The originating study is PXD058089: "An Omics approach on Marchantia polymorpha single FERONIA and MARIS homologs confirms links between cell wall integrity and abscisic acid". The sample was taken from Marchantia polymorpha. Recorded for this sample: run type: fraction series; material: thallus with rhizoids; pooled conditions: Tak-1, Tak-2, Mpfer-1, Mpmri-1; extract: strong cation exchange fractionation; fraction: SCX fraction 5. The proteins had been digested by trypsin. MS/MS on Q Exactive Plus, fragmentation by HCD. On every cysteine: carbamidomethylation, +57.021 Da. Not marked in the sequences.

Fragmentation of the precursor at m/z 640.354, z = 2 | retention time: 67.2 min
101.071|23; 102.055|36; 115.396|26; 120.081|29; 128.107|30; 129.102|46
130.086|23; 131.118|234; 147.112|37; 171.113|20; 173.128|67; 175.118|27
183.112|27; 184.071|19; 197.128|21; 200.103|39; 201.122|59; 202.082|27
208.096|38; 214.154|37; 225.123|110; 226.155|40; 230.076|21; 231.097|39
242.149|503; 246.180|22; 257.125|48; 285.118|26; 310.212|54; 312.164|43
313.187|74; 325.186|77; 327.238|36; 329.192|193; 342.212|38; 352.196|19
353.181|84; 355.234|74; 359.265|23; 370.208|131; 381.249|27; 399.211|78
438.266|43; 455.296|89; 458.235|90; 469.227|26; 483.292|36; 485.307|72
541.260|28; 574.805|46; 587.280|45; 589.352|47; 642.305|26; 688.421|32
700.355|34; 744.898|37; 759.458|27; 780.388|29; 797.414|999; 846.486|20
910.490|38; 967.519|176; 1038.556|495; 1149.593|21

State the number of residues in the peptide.
The peptide has 12 residues.

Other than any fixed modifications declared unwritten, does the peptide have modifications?
No, none to report.

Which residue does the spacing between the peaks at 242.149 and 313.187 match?
The residue matching the gap of 71.038 is alanine (A), residue mass 71.037.

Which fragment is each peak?
Imm-Q at 101.071, Imm-E at 102.055, int. GL at 171.113, y1 at 175.118, int. QA at 200.103, a2 at 214.154, b2-NH3 at 225.123, b2 at 242.149, int. QAG at 257.125, y3-NH3 at 312.164, b3 at 313.187, y3 at 329.192, a4 at 342.212, b4-H2O at 352.196, b4-NH3 at 353.181, b4 at 370.208, int. GLPL at 381.249, y7^2 at 399.211, a5 at 455.296, y4 at 458.235, int. PLEE at 469.227, b5 at 483.292, y11-H2O^2 at 574.805, y5 at 587.280, y6 at 700.355, y7-NH3 at 780.388, y7 at 797.414, y8 at 910.490, y9 at 967.519, y10 at 1038.556, y11-NH3 at 1149.593

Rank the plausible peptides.
LQAGLPLEEPGR
Est. probability: 99%
Likely interfering peptide: VTETPKDAETSAVTELVK (3+), giving y1 at 147.112, b2 at 201.122, y2 at 246.180, y3 at 359.265, y5 at 589.352, y6 at 688.421, y7 at 759.458, y8 at 846.486